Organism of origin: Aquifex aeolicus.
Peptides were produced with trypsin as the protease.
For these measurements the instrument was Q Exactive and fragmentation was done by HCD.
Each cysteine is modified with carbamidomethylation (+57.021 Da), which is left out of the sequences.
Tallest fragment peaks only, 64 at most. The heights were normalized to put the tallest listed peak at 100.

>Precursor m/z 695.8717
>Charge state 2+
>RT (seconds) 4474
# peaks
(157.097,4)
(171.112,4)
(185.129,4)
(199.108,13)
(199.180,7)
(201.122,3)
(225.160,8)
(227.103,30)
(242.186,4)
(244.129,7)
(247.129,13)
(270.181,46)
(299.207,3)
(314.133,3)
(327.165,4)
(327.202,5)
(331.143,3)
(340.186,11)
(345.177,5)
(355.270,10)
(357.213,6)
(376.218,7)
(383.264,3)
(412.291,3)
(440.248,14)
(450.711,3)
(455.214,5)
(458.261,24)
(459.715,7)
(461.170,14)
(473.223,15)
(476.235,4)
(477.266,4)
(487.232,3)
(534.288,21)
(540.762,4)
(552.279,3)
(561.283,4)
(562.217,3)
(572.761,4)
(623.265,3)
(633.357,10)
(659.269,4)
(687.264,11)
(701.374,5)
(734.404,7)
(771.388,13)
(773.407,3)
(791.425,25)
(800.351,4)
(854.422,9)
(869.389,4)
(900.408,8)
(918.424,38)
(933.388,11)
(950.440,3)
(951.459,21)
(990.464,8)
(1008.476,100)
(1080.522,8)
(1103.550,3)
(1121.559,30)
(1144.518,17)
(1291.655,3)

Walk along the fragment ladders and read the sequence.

Since the precursor at m/z 695.8717 has charge 2+, its neutral mass is 1389.729 Da.

Take water plus a proton (19.018) as the start and read the y series from the C-terminus:
y? 376.218: +357.200 = a gap, left open
y? 477.266: +101.048 = T
y? 534.288: +57.022 = G
y? 633.357: +99.069 = V
y? 734.404: +101.047 = T
y? 791.425: +57.021 = G
y? 951.459: +160.034 = C(+57.02)
y? 1008.476: +57.017 = G
y? 1121.559: +113.083 = L/I
y? 1291.655: +170.096 = maybe A + V, or G + L/I; order not shown
From the last y ion to the intact peptide (MH+): 99.08 = V

b ions, from the N-terminus, starting at a proton (1.007):
b? 157.097: +156.090 = maybe R, or G + V; order not shown
b? 270.181: +113.084 = L/I
b? 383.264: +113.083 = L/I

From b 157.097, y 1291.655 and the neutral mass: 57.01 = G

Together the steps give VGLLGCGTVGT<gap 357.200>, with each open stretch written as its mass. Each L may be isoleucine.

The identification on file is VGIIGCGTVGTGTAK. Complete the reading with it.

The gap of 357.200 is GTAK, calculated 357.201.
Whole peptide: calculated 1389.729 Da, measured 1389.729.

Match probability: 99%
Ion assignments:
  157.097 b2
  171.112 int GI
  201.122 y2-NH3
  242.186 a3
  270.181 b3
  331.143 int IGC
  355.270 a4
  376.218 y4
  383.264 b4
  476.235 y10++
  477.266 y5
  534.288 y6
  552.279 y12-H2O++
  561.283 y12++
  633.357 y7
  734.404 y8
  773.407 y9-H2O
  791.425 y9
  951.459 y10
  990.464 y11-H2O
  1008.476 y11
  1103.550 y12-H2O
  1121.559 y12
  1291.655 y14
Probable co-eluting peptide: KDITPTDM(ox)PELD (2+, m/z 695.82): b2 244.129, y2 247.129, b3 357.213, b4 458.261, y4 473.223, b7 771.388, b8 918.424, y8 933.388, b10 1144.518